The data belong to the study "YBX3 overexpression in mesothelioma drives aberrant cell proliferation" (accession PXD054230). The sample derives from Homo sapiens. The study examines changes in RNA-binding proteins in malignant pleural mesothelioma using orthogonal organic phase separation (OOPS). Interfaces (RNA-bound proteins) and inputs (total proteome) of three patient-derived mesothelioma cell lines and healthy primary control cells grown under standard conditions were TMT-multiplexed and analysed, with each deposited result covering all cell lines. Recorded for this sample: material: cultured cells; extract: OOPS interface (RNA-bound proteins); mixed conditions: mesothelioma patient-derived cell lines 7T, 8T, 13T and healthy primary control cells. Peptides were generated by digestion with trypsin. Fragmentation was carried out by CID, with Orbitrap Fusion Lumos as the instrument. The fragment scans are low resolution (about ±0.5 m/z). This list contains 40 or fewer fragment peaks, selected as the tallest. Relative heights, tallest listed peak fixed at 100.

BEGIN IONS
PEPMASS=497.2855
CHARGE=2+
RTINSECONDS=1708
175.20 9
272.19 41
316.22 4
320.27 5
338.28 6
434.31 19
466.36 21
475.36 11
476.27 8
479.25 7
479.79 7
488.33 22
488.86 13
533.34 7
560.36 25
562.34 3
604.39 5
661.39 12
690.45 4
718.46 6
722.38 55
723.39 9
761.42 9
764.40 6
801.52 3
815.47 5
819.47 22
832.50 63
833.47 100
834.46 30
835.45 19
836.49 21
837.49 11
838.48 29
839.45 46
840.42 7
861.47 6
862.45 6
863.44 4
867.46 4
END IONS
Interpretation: (tmtpro)-EAAGSVR
Confidence in the match: tentative
Alternatives: nothing close
Precursor neutral mass: 992.556 Da
Peak labels: {"y1": 175.20, "b1": 434.31, "prec-H2O 2+": 488.33, "y6": 560.36, "b6-H2O": 801.52, "b6": 819.47}